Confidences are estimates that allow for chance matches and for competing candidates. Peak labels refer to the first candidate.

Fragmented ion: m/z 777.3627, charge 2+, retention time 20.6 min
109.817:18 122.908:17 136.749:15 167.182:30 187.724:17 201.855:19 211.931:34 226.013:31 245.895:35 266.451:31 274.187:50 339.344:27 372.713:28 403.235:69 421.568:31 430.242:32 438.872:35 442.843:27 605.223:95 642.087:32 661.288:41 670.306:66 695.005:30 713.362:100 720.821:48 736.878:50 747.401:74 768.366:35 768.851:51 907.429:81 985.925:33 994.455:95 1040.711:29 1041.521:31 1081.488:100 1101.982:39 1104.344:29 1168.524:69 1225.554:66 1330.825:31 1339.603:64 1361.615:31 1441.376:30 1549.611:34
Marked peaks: y2 +VR at 274.187, y3 +E at 403.235, y7 at 747.401, y8 +C[+57.0215] at 907.429, y9 +S at 994.455, y10 +S at 1081.488, y11 +S at 1168.524, y12 +G at 1225.554, y13 +N at 1339.603, y13++ at 670.306, y14++ +T at 720.821, y13-H2O++ at 661.288, b14-H2O at 1361.615, precursor-H2O++ at 768.366, precursor-NH3++ at 768.851
Potential peptides:
#1 LTNGSSSC[+57.0215]SGTVEVR [0.99]
Observed mass: 1552.711 Da

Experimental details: Sample conditions: run type: standard. Fragmentation used: HCD. These are synthetic peptides, not a digest.